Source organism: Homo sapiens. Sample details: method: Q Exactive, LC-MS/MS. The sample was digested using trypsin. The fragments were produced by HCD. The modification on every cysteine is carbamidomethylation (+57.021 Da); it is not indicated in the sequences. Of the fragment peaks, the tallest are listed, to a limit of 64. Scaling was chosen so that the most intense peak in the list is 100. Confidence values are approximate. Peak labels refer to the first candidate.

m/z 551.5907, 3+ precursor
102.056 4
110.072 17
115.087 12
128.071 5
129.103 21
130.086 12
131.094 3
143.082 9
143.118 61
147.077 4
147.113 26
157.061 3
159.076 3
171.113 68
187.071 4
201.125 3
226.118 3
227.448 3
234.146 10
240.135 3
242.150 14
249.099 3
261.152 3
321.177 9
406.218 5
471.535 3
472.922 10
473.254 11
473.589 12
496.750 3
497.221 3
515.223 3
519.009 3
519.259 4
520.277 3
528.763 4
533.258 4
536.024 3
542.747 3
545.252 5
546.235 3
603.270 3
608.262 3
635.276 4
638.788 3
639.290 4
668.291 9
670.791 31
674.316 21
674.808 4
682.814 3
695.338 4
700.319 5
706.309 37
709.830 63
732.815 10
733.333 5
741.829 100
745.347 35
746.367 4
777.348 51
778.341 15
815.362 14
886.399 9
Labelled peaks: 147.11 (y1 +K); 234.15 (y2 +S); 321.18 (y3 +S); 668.29 (y6 +AM(ox)E); 635.28 (y12^2); 670.79 (y13^2 +A); 706.31 (y14^2 +A); 741.83 (y15^2 +A); 777.35 (y16^2 +A); 171.11 (b2 +VA); 242.15 (b3 +A); 528.76 (b12^2); 129.10 (y1-H2O); 130.09 (y1-NH3); 533.26 (y5-CH4SO); 603.27 (y12-CH4SO^2); 638.79 (y13-CH4SO^2); 709.83 (y15-CH4SO^2); 745.35 (y16-CH4SO^2); 143.12 (a2); 115.09 (internal-AA-CO); 143.08 (internal-AA); 159.08 (internal-AS); 187.07 (internal-AD); 102.06 (imm. E); 639.29 (y13-CH4SO^2 13C)
Suggested sequence: VAAAASRGADDAM(ox)ESSK
ID confidence: near certain, 99%
Intensity explained: 73%
Backbone bonds with an ion: 10 of 16
Protein's organism: Homo sapiens
Neutral mass: 1651.750 Da